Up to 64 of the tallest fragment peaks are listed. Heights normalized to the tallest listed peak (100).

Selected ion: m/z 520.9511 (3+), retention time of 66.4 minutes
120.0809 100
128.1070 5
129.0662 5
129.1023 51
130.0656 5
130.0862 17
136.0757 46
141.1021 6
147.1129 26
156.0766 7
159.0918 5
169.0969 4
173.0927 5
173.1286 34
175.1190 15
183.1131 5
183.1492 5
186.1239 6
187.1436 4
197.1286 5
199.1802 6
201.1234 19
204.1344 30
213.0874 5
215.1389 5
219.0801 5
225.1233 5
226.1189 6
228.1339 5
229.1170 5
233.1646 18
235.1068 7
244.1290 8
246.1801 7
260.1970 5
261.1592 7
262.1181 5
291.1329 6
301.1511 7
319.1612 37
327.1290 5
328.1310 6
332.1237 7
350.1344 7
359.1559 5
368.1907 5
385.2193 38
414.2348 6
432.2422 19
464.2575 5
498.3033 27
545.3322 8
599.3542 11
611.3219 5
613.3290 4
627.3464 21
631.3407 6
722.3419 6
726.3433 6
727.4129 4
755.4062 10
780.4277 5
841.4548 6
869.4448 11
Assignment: RIDLEQNFIIN(deam)GK
Conf.: 0.99
Chemical formula: C69H113N19O22 | Mass error: +0.5 ppm | Matched intensity: 63% | Organism: Treponema denticola
What each peak is: 120.0809: immonium F | 129.1023: y1-H2O | 130.0862: y1-NH3 | 147.1129: y1 | 186.1239: y2-H2O | 201.1234: ID-CO internal | 204.1344: y2 | 229.1170: ID internal | 233.1646: FI-CO internal | 261.1592: FI internal | 262.1181: NF internal | 301.1511: y3-H2O | 319.1612: y3 | 368.1907: b3-NH3 | 385.2193: b3 | 414.2348: y4-H2O | 432.2422: y4 | 498.3033: b4 | 545.3322: y5 | 599.3542: a5 | 613.3290: b10-NH3^2 | 627.3464: b5 | 727.4129: a6 | 755.4062: b6 | 841.4548: a7 | 869.4448: b7

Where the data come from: Derived from Treponema denticola ATCC 35405. Recorded for this sample: strain: ATCC 35405. Protease used: trypsin. The measurements were made on Q Exactive.